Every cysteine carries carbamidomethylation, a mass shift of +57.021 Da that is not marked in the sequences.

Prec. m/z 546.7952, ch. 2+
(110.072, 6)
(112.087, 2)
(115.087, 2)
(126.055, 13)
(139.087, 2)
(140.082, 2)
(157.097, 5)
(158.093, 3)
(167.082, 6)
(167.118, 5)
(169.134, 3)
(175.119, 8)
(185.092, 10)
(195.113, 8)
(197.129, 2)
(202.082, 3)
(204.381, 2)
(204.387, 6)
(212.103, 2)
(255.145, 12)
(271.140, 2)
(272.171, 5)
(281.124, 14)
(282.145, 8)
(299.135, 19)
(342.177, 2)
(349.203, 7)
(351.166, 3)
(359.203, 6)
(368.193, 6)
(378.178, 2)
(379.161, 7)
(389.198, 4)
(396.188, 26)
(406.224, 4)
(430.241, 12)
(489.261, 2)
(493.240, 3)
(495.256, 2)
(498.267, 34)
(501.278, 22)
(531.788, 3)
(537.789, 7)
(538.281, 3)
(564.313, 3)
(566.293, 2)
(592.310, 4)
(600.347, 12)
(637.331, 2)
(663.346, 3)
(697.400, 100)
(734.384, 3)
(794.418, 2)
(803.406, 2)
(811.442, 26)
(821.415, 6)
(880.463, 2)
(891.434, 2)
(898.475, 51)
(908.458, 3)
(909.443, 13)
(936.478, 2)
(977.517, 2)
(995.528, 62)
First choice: PPSNPVAASPR
ID confidence: 99%
Modified residues: none; Formula: C47H77N15O15; Explained intensity: 89%; Protein: Zinc finger protein 280C (ZNF280C, Q8ND82); Protein's organism: Homo sapiens; Measured neutral mass: 1091.576 Da; Order not shown by the fragments: none
Peak identities:
(110.072, 6) (n/a)
(112.087, 2) (imm R-NH3)
(115.087, 2) (n/a)
(126.055, 13) (n/a)
(139.087, 2) (n/a)
(140.082, 2) (n/a)
(157.097, 5) (internal PS-CO)
(158.093, 3) (y1-NH3)
(167.082, 6) (internal PS-H2O)
(167.118, 5) (a2)
(169.134, 3) (internal PV-CO)
(175.119, 8) (y1)
(185.092, 10) (internal PS)
(195.113, 8) (b2)
(197.129, 2) (internal PV)
(202.082, 3) (internal SN)
(204.381, 2) (n/a)
(204.387, 6) (n/a)
(212.103, 2) (internal NP)
(255.145, 12) (y2-NH3)
(271.140, 2) (n/a)
(272.171, 5) (y2)
(281.124, 14) (internal PSN-H2O)
(282.145, 8) (b3)
(299.135, 19) (internal PSN)
(342.177, 2) (y3-NH3)
(349.203, 7) (y7^2+)
(351.166, 3) (n/a)
(359.203, 6) (y3)
(368.193, 6) (a4)
(378.178, 2) (b4-H2O)
(379.161, 7) (b4-NH3)
(389.198, 4) (n/a)
(396.188, 26) (b4)
(406.224, 4) (y8^2+)
(430.241, 12) (y4)
(489.261, 2) (y10-H2O^2+)
(493.240, 3) (b5)
(495.256, 2) (internal PSNPV)
(498.267, 34) (y10^2+)
(501.278, 22) (y5)
(531.788, 3) (n/a)
(537.789, 7) (parent-H2O^2+)
(538.281, 3) (parent-NH3^2+)
(564.313, 3) (a6)
(566.293, 2) (internal PSNPVA)
(592.310, 4) (b6)
(600.347, 12) (y6)
(637.331, 2) (n/a)
(663.346, 3) (b7)
(697.400, 100) (y7)
(734.384, 3) (b8)
(794.418, 2) (y8-NH3)
(803.406, 2) (b9-H2O)
(811.442, 26) (y8)
(821.415, 6) (b9)
(880.463, 2) (y9-H2O)
(891.434, 2) (n/a)
(898.475, 51) (y9)
(908.458, 3) (n/a)
(909.443, 13) (n/a)
(936.478, 2) (n/a)
(977.517, 2) (y10-H2O)
(995.528, 62) (y10)

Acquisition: Source organism: Homo sapiens. Conditions of this sample: strain: U2OS; material: cells; method: Q Exactive HF. Fragmentation: HCD.